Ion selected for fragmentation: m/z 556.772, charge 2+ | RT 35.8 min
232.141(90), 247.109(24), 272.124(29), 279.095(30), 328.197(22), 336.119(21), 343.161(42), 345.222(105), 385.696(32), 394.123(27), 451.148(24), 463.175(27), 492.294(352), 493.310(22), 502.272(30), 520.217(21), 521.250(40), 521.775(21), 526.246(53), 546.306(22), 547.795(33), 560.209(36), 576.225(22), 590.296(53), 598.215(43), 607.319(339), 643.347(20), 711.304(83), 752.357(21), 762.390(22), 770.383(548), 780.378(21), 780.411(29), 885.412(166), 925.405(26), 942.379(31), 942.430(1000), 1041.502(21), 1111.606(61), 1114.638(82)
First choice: AVGDYDFLGR
Probability correct: 99%
Modified residues: none
Formula: C50H73N13O16
Monoisotopic mass: 1111.5298 Da
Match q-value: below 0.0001
Protein match: Phosphoglucomutase (CCNA_00083, A0A0H3C2P3)
Order not fixed by the main ion series: G9-R10
Annotation: y2 232.141, VGD internal 272.124, DY internal 279.095, y3-17 328.197, GDY internal 336.119, b4 343.161, y3 345.222, y6^2+ 385.696, DYD internal 394.123, GDYD internal 451.148, y4 492.294, y9^2+ 521.250, y5-17 590.296, y5 607.319, y6 770.383, y7 885.412, y8-17 925.405, y8 942.430, y9 1041.502

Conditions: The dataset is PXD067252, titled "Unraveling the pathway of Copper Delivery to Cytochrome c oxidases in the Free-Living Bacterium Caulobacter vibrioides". The biological material was derived from Caulobacter vibrioides NA1000. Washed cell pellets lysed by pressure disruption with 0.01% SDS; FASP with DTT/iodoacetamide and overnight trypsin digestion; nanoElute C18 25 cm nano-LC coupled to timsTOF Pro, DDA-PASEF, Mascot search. Sample details: strain: NA1000; material: whole cells. Proteins were proteolysed with trypsin. Instrument used: timsTOF Pro.